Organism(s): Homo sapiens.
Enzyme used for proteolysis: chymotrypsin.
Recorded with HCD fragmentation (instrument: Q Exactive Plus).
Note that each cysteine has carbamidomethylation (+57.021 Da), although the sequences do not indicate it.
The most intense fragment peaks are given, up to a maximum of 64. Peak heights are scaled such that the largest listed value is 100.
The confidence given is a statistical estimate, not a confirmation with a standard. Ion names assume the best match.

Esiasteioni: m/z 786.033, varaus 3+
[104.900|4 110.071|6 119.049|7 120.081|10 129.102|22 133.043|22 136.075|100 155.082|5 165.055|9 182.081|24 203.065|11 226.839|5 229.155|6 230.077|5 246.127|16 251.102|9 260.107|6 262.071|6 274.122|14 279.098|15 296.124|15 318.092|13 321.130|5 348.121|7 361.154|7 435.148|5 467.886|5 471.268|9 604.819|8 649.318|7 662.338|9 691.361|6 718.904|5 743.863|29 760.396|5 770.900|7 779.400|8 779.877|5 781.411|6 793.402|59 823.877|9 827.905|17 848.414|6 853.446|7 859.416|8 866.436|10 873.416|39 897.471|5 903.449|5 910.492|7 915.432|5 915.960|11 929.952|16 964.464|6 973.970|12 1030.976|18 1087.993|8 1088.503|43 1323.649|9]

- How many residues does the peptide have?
  It contains 19 residues.

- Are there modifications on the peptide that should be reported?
  Nope.

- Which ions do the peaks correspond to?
  136.075 Y immonium
793.402 b(13)++
873.416 b(14)++
743.863 b(12)++
182.081 y(1)
133.043 C(cam) immonium
1030.976 b(17)++
246.127 internal CI-CO
929.952 b(15)++
296.124 y(2)
279.098 y(2)-NH3
274.122 internal CI
203.065 internal SD
120.081 F immonium
866.436 b(7)
471.268 b(4)
1323.649 b(11)
662.338 b(11)++
604.819 b(10)++
1087.993 b(18)++
361.154 internal CIS
964.464 b(16)-H2O++
230.077 internal DN

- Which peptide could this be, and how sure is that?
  {"ARKDTFFKDVDYVCISDNY": "very strong"}

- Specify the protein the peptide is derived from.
  Cytosolic non-specific dipeptidase (CNDP2, Q96KP4), residues 179 to 197.